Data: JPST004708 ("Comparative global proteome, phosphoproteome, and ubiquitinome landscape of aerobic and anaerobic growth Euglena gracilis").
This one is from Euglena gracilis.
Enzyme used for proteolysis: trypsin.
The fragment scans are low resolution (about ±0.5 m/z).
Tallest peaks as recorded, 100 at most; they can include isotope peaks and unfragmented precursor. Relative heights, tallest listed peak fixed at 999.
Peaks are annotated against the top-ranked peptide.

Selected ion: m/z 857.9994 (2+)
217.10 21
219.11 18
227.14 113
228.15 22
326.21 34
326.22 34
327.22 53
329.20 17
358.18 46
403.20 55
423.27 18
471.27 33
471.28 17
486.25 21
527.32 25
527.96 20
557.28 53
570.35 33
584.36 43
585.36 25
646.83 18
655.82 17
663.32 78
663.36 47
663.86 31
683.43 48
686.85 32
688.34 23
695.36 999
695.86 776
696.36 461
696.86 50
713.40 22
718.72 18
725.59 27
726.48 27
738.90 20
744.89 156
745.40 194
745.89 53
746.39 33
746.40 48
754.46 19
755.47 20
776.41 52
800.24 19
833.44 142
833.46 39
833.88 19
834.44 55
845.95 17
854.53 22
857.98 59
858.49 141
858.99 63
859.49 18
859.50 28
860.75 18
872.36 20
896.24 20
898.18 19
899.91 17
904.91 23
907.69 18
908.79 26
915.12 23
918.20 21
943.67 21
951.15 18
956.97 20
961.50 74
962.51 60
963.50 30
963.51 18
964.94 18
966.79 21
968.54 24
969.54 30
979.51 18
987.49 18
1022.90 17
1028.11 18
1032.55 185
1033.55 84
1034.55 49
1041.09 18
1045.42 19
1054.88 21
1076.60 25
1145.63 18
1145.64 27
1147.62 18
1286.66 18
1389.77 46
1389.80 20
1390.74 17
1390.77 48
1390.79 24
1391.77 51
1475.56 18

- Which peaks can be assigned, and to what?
  * 403.20 = y3
* 663.32 = y5
* 776.41 = y6
* 833.44 = y7
* 961.50 = y8
* 1032.55 = y9
* 1145.64 = y10
* 1389.77 = y12
* 695.36 = y12++
* 745.40 = y13++
* 227.14 = b2
* 326.21 = b3
* 570.35 = b5
* 683.43 = b6
* 754.46 = b7
* 726.48 = a7
* 854.53 = a8
* 1033.55 = y9 isotope

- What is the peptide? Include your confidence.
  LLVPFLAQGLLM[+15.9949]LDR
Confidence: confident
Also possible: none

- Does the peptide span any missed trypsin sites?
  Zero.

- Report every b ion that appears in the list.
  b2, b3, b5, b6 and b7.

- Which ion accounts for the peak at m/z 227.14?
  Assignment for m/z 227.14: b2, i.e. the first 2 residues (LL), charge 1+.